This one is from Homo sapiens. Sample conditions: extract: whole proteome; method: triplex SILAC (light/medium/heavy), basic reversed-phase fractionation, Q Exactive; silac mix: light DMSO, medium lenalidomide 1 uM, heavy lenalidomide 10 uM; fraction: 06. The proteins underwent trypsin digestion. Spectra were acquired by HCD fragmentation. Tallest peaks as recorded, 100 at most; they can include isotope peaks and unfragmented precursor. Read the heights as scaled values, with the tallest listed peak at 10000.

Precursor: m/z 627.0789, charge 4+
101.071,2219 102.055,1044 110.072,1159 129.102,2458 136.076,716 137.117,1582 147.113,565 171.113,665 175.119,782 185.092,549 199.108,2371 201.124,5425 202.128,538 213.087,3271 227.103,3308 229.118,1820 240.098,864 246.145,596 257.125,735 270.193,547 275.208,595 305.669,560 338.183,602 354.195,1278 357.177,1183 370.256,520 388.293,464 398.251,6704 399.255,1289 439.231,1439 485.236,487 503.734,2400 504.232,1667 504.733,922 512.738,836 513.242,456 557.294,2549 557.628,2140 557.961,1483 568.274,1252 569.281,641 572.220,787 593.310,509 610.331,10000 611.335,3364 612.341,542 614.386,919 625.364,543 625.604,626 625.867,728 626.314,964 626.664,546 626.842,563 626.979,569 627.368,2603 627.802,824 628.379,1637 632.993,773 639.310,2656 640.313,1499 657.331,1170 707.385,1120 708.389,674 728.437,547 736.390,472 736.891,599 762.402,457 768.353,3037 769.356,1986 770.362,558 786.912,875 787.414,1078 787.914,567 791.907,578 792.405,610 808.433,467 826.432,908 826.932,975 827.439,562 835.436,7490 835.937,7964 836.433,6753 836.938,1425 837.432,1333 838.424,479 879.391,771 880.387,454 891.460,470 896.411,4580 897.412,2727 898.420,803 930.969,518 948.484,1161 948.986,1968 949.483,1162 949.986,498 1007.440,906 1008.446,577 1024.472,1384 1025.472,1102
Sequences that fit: {"RLQPDPEPTEEDIEKNPELKK": "99%"}
Modified residues: none
Intensity explained: 51%
Bond coverage: 12 of 20
Precursor neutral mass: 2504.286 Da
Order not shown by the fragments: R1-L2, P4-D5, E10-K15, P17-E18
Fragment ions: Imm-Q = 101.071, Imm-E = 102.055, y1-H2O+ = 129.102, y1+ = 147.113, b2+ = 270.193, y2+ = 275.208, b5++ = 305.669, b6++ = 354.195, a3+ = 370.256, y3+ = 388.293, b3+ = 398.251, b3+ M+1 = 399.255, y14+++ = 557.294, y14+++ M+1 = 557.628, y14+++ M+2 = 557.961, PTEED internal = 572.220, b5-NH3+ = 593.310, b5+ = 610.331, b5+ M+1 = 611.335, b5+ M+2 = 612.341, y5+ = 614.386, b6+ = 707.385, b6+ M+1 = 708.389, y6+ = 728.437, y12++ = 736.390, y12++ M+1 = 736.891, y13++ = 786.912, y13++ M+1 = 787.414, y13++ M+2 = 787.914, y14-H2O++ = 826.432, y14-H2O++ M+1 = 826.932, y14-H2O++ M+2 = 827.439, y14++ = 835.436, y14++ M+1 = 835.937, y14++ M+2 = 836.433, y14++ M+3 = 836.938, y16++ = 948.484, y16++ M+1 = 948.986, y16++ M+2 = 949.483, y16++ M+3 = 949.986
Likely also present: DLQQEAETYR/2 at m/z 626.80, with y1+ = 175.119, b2+ = 229.118, y2+ = 338.183, b3+ = 357.177, y3+ = 439.231, b4+ = 485.236, y4+ = 568.274, y5+ = 639.310, y6+ = 768.353, y7+ = 896.411, y8+ = 1024.472